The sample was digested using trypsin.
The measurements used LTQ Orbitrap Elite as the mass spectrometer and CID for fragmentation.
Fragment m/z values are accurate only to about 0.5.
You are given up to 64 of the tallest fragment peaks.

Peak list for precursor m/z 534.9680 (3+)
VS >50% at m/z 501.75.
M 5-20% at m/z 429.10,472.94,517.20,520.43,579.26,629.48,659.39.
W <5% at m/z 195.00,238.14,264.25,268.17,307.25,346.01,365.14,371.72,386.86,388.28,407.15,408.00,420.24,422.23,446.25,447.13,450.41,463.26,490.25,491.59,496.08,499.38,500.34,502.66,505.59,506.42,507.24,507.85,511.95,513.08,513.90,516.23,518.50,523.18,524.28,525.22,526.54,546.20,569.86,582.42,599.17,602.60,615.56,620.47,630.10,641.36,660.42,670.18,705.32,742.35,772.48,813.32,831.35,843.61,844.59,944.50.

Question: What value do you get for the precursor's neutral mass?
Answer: Result 1601.882 Da; calc: (m/z − 1.00728) × 3.

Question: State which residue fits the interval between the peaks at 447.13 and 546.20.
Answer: The gap equals 99.07 and corresponds to valine (V), which has a residue mass of 99.07.

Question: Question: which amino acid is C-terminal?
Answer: Lysine (K).

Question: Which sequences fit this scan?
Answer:
  HGC[+47.9847]TVLTALGTILKK [0.90]

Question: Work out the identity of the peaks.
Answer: {"b2": 195.00, "y7++": 386.86, "y8++": 422.23, "b4-H2O": 429.10, "b4": 447.13, "y9++ or b9++": 472.94, "y10-H2O++": 520.43, "b5": 546.20, "y11++": 579.26, "y5": 602.60, "y12++": 629.48, "y6 or b6": 659.39, "y7": 772.48, "b8-H2O": 813.32, "y8": 843.61, "y8 iso1": 844.59}

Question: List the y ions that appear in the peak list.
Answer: y5, y7, y8, y11 and y12.

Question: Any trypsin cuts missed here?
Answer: Missed after K14; count 1.

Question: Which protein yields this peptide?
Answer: Myoglobin (Mb, P04247), residues 65 to 79.

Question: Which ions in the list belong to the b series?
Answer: b2, b4 and b5.